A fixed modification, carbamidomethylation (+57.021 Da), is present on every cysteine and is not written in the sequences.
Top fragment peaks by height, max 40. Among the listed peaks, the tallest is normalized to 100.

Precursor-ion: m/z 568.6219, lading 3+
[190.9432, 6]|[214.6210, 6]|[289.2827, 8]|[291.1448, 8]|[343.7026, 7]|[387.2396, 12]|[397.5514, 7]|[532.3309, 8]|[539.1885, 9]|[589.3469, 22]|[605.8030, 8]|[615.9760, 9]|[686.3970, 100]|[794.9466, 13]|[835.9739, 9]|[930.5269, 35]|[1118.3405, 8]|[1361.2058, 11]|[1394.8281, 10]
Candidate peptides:
* GGGFAPGTEPFPGLFPR: 90%
Mods: none; Monoisotopic mass: 1702.8467 Da; Error: -1.7 ppm; Matched intensity: 58%; Bond coverage: 4 of 16; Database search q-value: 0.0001; Source protein: B-cell lymphoma/leukemia 11B (BCL11B, Q9C0K0); Protein's organism: Homo sapiens; Measured neutral mass: 1702.844 Da; Order not shown by the fragments: G1-E9, P10-F11, L14-R17
Peaks accounted for: 343.7026 (y6^2+); 532.3309 (y4); 589.3469 (y5); 686.3970 (y6); 930.5269 (y8)

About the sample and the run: The sample material stems from Homo sapiens. Conditions of this sample: strain: SupT1; material: whole-cell lysate; dataset: whole-cell proteome. Protease: trypsin. MS/MS acquired on Q Exactive. Where isotope peaks gave a fragment's charge, it was converted to its singly charged m/z.